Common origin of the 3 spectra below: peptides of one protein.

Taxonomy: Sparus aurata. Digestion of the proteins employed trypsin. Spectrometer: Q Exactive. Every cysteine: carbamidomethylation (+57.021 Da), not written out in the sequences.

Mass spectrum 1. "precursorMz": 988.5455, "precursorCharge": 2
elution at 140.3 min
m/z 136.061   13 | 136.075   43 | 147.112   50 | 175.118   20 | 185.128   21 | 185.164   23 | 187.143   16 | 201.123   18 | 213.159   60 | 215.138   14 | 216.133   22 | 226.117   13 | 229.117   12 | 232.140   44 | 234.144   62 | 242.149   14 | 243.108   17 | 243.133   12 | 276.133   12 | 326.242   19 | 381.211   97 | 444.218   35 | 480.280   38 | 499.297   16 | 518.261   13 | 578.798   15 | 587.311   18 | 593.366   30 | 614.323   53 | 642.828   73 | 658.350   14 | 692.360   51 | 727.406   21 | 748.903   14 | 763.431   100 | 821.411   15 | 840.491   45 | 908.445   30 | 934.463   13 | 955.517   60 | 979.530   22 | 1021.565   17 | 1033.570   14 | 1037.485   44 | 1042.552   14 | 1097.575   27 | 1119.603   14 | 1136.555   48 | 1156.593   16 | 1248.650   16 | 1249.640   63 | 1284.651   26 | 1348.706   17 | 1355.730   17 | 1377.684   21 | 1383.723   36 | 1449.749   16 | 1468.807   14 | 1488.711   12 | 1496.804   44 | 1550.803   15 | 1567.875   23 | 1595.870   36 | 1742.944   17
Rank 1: TRIQDLIDSNQVLVFSK, almost certain, 99%
Interpreted peaks: y1 +K at 147.112 | y2 +S at 234.144 | y3 +F at 381.211 | y4 +V at 480.280 | y5 +L at 593.366 | y9 at 1021.565 | b4 at 499.297 | b5 +D at 614.323 | b6 +L at 727.406 | b7 +I at 840.491 | b8 +D at 955.517 | b9 +S at 1042.552 | b10 +N at 1156.593 | b10++ at 578.798 | b11 +Q at 1284.651 | b11++ at 642.828 | b12 +V at 1383.723 | b12++ at 692.360 | b13 +L at 1496.804 | b13++ at 748.903 | b14 +V at 1595.870 | b15 +F at 1742.944 | y2-H2O at 216.133 | a12 at 1355.730 | a13 at 1468.807 | a14 at 1567.875 | prec-H2O++ at 979.530 | VL-CO internal at 185.164 | DL-CO internal at 201.123 | VL internal at 213.159 | DL internal at 229.117 | IQ internal at 242.149 | NQ internal at 243.108

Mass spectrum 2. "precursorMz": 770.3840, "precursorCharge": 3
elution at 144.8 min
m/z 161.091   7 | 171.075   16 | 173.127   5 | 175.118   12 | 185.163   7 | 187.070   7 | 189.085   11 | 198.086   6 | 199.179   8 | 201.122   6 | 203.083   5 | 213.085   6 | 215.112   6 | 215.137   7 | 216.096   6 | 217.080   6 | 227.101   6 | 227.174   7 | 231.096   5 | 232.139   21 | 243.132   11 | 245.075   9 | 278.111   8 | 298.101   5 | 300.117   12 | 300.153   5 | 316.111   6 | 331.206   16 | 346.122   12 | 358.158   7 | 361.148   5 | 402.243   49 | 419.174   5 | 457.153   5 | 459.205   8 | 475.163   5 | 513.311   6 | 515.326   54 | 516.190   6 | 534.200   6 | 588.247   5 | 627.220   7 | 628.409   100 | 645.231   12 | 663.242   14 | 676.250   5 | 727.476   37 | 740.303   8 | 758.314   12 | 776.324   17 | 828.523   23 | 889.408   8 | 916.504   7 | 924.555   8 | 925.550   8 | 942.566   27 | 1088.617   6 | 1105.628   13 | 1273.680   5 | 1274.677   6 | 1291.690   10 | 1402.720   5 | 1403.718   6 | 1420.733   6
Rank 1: STETDEIIEGEYNTVLIAVGR, highly likely, 90%
Interpreted peaks: y1 +R at 175.118 | y2 +G at 232.139 | y3 +V at 331.206 | y4 +A at 402.243 | y5 +I at 515.326 | y6 +L at 628.409 | y7 +V at 727.476 | y8 +T at 828.523 | y9 +N at 942.566 | y10 +Y at 1105.628 | y12 +GE at 1291.690 | y13 +E at 1420.733 | b2 +ST at 189.085 | b4 +ET at 419.174 | b5 +D at 534.200 | b6 +E at 663.242 | b7 +I at 776.324 | b8 +I at 889.408 | y2-NH3 at 215.112 | y9-H2O at 924.555 | y12-H2O at 1273.680 | y13-H2O at 1402.720 | b2-H2O at 171.075 | b3-H2O at 300.117 | b5-H2O at 516.190 | b6-H2O at 645.231 | b7-H2O at 758.314 | a2 at 161.091 | TV-CO internal at 173.127 | EG internal at 187.070 | NT-H2O internal at 198.086 | II-CO internal at 199.179 | TV internal at 201.122 | TE-H2O internal at 213.085 | EI-CO internal at 215.137 | NT internal at 216.096 | TD internal at 217.080 | II internal at 227.174 | TE internal at 231.096 | EI internal at 243.132 | DE internal at 245.075 | YN internal at 278.111 | EGE-H2O internal at 298.101 | IEG internal at 300.153 | EGE internal at 316.111 | ETD internal at 346.122 | DEI internal at 358.158 | TDEI internal at 459.205 | ETDE internal at 475.163 | y9-H2O isotope at 925.550 | y12-H2O isotope at 1274.677 | y13-H2O isotope at 1403.718

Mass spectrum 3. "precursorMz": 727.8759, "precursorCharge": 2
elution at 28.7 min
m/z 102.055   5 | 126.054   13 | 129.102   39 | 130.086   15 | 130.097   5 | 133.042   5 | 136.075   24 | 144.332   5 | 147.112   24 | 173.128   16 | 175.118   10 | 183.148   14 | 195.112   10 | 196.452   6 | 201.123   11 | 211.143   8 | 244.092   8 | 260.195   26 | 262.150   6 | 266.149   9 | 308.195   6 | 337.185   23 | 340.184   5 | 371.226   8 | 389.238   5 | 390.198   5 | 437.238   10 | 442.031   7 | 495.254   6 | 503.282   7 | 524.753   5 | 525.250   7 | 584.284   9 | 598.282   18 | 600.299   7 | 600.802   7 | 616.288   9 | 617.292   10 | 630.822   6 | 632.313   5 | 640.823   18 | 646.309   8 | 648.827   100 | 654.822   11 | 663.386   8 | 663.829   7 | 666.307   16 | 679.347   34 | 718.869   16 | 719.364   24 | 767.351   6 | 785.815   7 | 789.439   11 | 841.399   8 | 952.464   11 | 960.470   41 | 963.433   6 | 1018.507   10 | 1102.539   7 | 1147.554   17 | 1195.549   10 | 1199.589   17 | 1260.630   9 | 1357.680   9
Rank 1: PPIENDTGKNELK, almost certain, 99%
Interpreted peaks: y1 +K at 147.112 | y2 +L at 260.195 | y3 +E at 389.238 | y4 +N at 503.282 | y7 +TGK at 789.439 | y9 +ND at 1018.507 | y10 +E at 1147.554 | y11 +I at 1260.630 | y11++ at 630.822 | y12 +P at 1357.680 | y12++ at 679.347 | b2 +PP at 195.112 | b3 +I at 308.195 | b4 +E at 437.238 | b6 +ND at 666.307 | b7 +T at 767.351 | b9 +GK at 952.464 | b11 +NE at 1195.549 | b11++ at 598.282 | b12++ +L at 654.822 | y1-H2O at 129.102 | y1-NH3 at 130.086 | y3-H2O at 371.226 | b10-H2O++ at 524.753 | b10-NH3++ at 525.250 | b12-NH3++ at 646.309 | prec-H2O++ at 718.869 | prec-NH3++ at 719.364 | PI-CO internal at 183.148 | PI internal at 211.143 | EN internal at 244.092 | PIE internal at 340.184 | immonium E at 102.055

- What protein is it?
  thioredoxin-disulfide reductase (NADPH) (TXNRD3, A0A671UZH0).

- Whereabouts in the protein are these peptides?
  PPIENDTGKNELK (16-28), TRIQDLIDSNQVLVFSK (29-45), STETDEIIEGEYNTVLIAVGR (389-409).

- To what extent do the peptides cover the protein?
  The protein has 608 residues and they cover 51 of them (8%).